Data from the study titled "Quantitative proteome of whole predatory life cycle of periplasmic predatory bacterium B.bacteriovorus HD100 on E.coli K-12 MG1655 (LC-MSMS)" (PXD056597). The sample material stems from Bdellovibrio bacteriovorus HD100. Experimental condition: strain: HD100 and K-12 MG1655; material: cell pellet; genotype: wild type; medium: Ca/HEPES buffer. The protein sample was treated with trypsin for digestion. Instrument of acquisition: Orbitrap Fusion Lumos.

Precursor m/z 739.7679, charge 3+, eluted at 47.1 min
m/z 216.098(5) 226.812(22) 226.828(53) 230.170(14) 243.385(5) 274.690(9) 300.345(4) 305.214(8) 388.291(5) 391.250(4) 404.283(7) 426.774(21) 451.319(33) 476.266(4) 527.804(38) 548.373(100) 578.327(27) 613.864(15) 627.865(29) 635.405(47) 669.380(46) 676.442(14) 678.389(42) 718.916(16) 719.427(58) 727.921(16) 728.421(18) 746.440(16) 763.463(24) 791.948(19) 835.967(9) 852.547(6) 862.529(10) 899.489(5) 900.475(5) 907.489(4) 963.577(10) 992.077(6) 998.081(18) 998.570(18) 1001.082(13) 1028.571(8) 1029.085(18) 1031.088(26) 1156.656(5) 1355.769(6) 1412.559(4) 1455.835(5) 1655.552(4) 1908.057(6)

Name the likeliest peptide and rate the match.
{"[TMTpro]-K[TMTpro]DSDTVTVQSPK[TMTpro]": "99%"}

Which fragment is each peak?
y(1) (451.32); y(2) (548.37); y(2)++ (274.69); y(3) (635.41); y(4) (763.46); y(5) (862.53); y(6) (963.58); b(2) (852.55); b(2)++ (426.77); b(4)++ (527.80); b(5)++ (578.33); b(6)++ (627.87); b(7) (1355.77); b(7)++ (678.39); b(8)++ (727.92); b(9)++ (791.95); y(4)-NH3 (746.44); b(7)-H2O++ (669.38); b(8)-H2O++ (718.92); internal-QS (216.10); cleaved tag (305.21); b(8)++ isotope (728.42)

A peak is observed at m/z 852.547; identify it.
m/z: 852.547 | Ion: b(2) | Description: the first 2 residues (KD), charge 1+

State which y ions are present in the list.
y1, y2, y3, y4, y5 and y6.

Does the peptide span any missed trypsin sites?
1, on the C-terminal side of K1.

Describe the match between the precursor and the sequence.
The calculated m/z comes out at 739.7684, for an error of -0.7 ppm.